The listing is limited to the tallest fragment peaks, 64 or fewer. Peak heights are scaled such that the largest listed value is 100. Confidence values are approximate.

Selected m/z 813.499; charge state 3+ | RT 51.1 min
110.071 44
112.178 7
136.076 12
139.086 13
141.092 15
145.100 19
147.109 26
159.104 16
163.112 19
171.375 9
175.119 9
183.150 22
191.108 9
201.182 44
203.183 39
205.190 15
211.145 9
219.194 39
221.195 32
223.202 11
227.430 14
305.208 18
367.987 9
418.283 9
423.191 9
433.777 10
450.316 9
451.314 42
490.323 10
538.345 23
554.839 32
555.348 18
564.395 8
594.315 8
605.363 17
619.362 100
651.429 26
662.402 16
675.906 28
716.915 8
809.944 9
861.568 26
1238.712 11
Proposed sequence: [+304.2054]-K[+304.2054]ELEEIVQPIISK[+304.2054] (high, 99%)
Modified residues: an iTRAQ 8-plex tag on the N-terminus, an iTRAQ 8-plex tag on K1 and an iTRAQ 8-plex tag on K13; Formula: C90[13C]21H192N25[15N]3O31; Calculated mass: 2437.4924 Da; Intensity explained: 37%; Bond coverage: 9 of 12; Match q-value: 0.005; Protein: Endoplasmic reticulum chaperone BIP (HSPA5, A0A8C2RB60); Location: 702-714; Observed mass: 2437.475 Da; Stretches of unproven order: K1-E2, V7-Q8, P9-I10
Fragment annotation:
619.362	b5²⁺
451.314	y1
554.839	b4²⁺
675.906	b6²⁺
861.568	y5
651.429	y3
538.345	y2
305.208	whole tag
490.323	b3²⁺
433.777	b2²⁺
716.915	b7-NH3²⁺

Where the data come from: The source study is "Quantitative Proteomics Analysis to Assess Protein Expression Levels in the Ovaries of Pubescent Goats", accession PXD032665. The sample material stems from Capra hircus. Conditions of this sample: strain: Anhui white goat; material: ovary; itraq mix: prepubertal and pubertal ovaries. Peptides were generated by digestion with trypsin. The data come from Q Exactive HF.